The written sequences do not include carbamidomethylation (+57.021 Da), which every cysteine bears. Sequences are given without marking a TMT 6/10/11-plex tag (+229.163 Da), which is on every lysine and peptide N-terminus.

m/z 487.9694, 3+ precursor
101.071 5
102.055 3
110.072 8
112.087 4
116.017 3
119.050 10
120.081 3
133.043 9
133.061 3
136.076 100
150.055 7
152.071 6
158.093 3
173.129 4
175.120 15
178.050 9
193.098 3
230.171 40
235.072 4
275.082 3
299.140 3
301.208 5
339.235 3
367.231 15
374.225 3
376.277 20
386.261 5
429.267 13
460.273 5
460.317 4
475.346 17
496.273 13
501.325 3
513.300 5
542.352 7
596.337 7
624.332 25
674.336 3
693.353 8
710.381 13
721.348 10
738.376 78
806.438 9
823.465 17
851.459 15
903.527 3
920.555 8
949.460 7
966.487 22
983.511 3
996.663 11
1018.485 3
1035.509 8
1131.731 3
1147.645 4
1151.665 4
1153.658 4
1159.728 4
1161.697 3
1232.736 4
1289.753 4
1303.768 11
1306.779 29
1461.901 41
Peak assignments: 101.071: imm(Q) | 112.087: imm(R-NH3) | 136.076: imm(Y) | 158.093: y1-NH3 | 175.120: y1 | 230.171: cleaved tag | 301.208: b1 | 429.267: b2 | 542.352: b3 | 903.527: y5-NH3 | 920.555: y5 | 996.663: b5 | 1131.731: a6 | 1159.728: b6 | 1161.697: y7 | 1461.901: precursor
Sequences that fit:
- AQLPKYQR (confidence 99%)
Modifications: only the fixed ones
Precursor mass error: -0.4 ppm
Bonds covered: 6 of 7
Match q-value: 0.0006
Protein: BUB3-interacting and GLEBS motif-containing protein ZNF207 (ZNF207, O43670)
Neutral mass: 1460.886 Da
Residues the ladder does not order: P4-K5

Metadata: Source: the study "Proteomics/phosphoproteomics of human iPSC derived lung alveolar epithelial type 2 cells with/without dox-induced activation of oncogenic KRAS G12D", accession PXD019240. The biological material was derived from Homo sapiens. Proteolytic enzyme: trypsin. Spectrometer: Q Exactive HF-X. Fragments with a clear isotope pattern were recalculated as singly charged ions.